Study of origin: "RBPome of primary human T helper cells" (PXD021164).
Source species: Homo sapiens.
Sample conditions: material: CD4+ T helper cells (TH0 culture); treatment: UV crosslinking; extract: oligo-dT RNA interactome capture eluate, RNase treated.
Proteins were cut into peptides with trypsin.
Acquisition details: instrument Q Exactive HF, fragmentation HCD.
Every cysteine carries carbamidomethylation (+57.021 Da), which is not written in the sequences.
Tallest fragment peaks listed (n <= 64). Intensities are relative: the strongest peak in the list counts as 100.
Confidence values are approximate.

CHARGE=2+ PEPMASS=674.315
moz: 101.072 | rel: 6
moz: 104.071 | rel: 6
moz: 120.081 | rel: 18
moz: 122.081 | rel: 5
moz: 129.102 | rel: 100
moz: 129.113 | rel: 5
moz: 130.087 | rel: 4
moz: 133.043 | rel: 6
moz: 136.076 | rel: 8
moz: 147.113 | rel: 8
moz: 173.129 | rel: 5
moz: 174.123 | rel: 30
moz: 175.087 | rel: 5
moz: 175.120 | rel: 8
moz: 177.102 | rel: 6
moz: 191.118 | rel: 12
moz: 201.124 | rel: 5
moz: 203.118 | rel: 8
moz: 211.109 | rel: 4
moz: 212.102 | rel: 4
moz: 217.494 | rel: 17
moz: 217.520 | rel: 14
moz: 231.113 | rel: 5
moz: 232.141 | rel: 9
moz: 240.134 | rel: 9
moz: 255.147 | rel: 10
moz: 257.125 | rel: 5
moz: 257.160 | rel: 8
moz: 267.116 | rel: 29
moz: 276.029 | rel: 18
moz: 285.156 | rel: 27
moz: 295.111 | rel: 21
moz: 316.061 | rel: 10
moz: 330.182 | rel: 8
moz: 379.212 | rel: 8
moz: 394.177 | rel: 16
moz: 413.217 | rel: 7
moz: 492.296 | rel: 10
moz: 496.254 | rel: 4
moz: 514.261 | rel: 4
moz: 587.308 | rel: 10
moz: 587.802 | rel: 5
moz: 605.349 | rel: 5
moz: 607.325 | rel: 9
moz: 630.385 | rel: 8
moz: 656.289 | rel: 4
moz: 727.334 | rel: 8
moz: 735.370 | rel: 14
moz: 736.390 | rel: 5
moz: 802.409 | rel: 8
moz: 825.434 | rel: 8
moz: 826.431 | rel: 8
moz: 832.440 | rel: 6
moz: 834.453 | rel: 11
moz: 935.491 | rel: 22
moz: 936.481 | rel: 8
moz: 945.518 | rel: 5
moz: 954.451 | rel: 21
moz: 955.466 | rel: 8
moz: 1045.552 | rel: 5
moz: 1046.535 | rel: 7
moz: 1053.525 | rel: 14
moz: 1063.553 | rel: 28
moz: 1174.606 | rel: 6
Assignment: M(ox)FVGGLSW(kyn)DTSK, 35%
Peak identities:
moz: 101.072 | rel: 6 | annotation: ?
moz: 104.071 | rel: 6 | annotation: ?
moz: 120.081 | rel: 18 | annotation: immonium F
moz: 122.081 | rel: 5 | annotation: ?
moz: 129.102 | rel: 100 | annotation: y1-H2O
moz: 129.113 | rel: 5 | annotation: ?
moz: 130.087 | rel: 4 | annotation: y1-NH3
moz: 133.043 | rel: 6 | annotation: ?
moz: 136.076 | rel: 8 | annotation: ?
moz: 147.113 | rel: 8 | annotation: y1
moz: 173.129 | rel: 5 | annotation: ?
moz: 174.123 | rel: 30 | annotation: ?
moz: 175.087 | rel: 5 | annotation: ?
moz: 175.120 | rel: 8 | annotation: ?
moz: 177.102 | rel: 6 | annotation: ?
moz: 191.118 | rel: 12 | annotation: ?
moz: 201.124 | rel: 5 | annotation: ?
moz: 203.118 | rel: 8 | annotation: ?
moz: 211.109 | rel: 4 | annotation: ?
moz: 212.102 | rel: 4 | annotation: ?
moz: 217.494 | rel: 17 | annotation: ?
moz: 217.520 | rel: 14 | annotation: ?
moz: 231.113 | rel: 5 | annotation: b2-CH4SO
moz: 232.141 | rel: 9 | annotation: ?
moz: 240.134 | rel: 9 | annotation: ?
moz: 255.147 | rel: 10 | annotation: ?
moz: 257.125 | rel: 5 | annotation: ?
moz: 257.160 | rel: 8 | annotation: ?
moz: 267.116 | rel: 29 | annotation: a2
moz: 276.029 | rel: 18 | annotation: ?
moz: 285.156 | rel: 27 | annotation: ?
moz: 295.111 | rel: 21 | annotation: b2
moz: 316.061 | rel: 10 | annotation: ?
moz: 330.182 | rel: 8 | annotation: b3-CH4SO
moz: 379.212 | rel: 8 | annotation: ?
moz: 394.177 | rel: 16 | annotation: b3
moz: 413.217 | rel: 7 | annotation: ?
moz: 492.296 | rel: 10 | annotation: ?
moz: 496.254 | rel: 4 | annotation: ?
moz: 514.261 | rel: 4 | annotation: ?
moz: 587.308 | rel: 10 | annotation: ?
moz: 587.802 | rel: 5 | annotation: ?
moz: 605.349 | rel: 5 | annotation: ?
moz: 607.325 | rel: 9 | annotation: ?
moz: 630.385 | rel: 8 | annotation: ?
moz: 656.289 | rel: 4 | annotation: ?
moz: 727.334 | rel: 8 | annotation: y6
moz: 735.370 | rel: 14 | annotation: ?
moz: 736.390 | rel: 5 | annotation: ?
moz: 802.409 | rel: 8 | annotation: ?
moz: 825.434 | rel: 8 | annotation: ?
moz: 826.431 | rel: 8 | annotation: ?
moz: 832.440 | rel: 6 | annotation: ?
moz: 834.453 | rel: 11 | annotation: ?
moz: 935.491 | rel: 22 | annotation: ?
moz: 936.481 | rel: 8 | annotation: ?
moz: 945.518 | rel: 5 | annotation: ?
moz: 954.451 | rel: 21 | annotation: y9
moz: 955.466 | rel: 8 | annotation: ?
moz: 1045.552 | rel: 5 | annotation: ?
moz: 1046.535 | rel: 7 | annotation: ?
moz: 1053.525 | rel: 14 | annotation: y10
moz: 1063.553 | rel: 28 | annotation: ?
moz: 1174.606 | rel: 6 | annotation: ?